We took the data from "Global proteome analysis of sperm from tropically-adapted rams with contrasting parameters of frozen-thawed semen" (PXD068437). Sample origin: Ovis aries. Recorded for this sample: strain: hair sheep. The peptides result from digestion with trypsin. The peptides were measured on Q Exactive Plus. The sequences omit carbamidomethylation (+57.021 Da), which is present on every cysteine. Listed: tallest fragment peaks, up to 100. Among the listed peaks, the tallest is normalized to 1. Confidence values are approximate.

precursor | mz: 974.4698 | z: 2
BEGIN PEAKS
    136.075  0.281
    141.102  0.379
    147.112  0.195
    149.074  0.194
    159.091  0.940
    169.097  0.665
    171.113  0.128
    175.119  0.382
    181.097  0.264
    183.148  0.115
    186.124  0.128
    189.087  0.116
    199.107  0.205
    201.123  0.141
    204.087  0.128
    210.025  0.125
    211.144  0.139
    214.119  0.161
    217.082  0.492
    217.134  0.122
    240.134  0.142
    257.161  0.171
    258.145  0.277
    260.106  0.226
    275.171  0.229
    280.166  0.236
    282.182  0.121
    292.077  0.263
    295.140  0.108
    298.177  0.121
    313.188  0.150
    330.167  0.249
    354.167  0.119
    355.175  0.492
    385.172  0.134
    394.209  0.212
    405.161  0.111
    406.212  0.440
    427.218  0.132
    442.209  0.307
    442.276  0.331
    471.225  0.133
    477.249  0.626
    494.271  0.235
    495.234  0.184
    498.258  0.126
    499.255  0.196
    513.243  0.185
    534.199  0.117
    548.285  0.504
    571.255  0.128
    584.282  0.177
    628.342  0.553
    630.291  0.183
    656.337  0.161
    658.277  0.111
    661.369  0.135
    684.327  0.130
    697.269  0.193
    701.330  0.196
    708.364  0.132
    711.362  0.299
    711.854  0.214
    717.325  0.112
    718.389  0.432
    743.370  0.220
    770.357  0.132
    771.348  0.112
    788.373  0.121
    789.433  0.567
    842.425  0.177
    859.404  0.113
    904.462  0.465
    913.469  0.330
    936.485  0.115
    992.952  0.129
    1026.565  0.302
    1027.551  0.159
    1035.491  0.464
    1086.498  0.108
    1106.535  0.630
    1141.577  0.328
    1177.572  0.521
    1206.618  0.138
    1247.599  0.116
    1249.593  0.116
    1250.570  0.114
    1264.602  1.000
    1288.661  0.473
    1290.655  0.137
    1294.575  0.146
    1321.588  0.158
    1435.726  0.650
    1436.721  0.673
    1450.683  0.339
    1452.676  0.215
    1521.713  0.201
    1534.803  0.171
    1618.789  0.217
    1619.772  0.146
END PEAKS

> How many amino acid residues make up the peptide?
19 residues.

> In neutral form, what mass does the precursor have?
It comes to 1946.925 Da, via (m/z − 1.00728) × 2.

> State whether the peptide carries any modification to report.
No modifications to list.

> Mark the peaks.
y(1): 147.112
y(2): 275.171
y(3): 406.212
y(4): 477.249
y(5): 548.285
y(6): 661.369
y(7): 718.389
y(8): 789.433
y(9): 904.462
y(10): 1035.491
y(11): 1106.535
y(12): 1177.572
y(13): 1264.602
y(14): 1450.683
y(15): 1521.713
y(16): 1618.789
b(2): 217.082
b(3): 330.167
b(4): 427.218
b(5): 498.258
b(6): 684.327
y(2)-H2O: 257.161
y(2)-NH3: 258.145
y(14)-NH3 2+: 717.325
a(2): 189.087
a(6): 656.337
int LPA: 282.182
int AGLA: 313.188
int PAW: 355.175
int PAWS: 442.209
int PAWSA: 513.243
int PAWSAA: 584.282
immonium W: 159.091

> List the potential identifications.
TDLPAWSAAMDAGLAAMQK
Match probability: 0.99

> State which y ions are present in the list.
y1, y2, y3, y4, y5, y6, y7, y8, y9, y10, y11, y12, y13, y14, y15 and y16.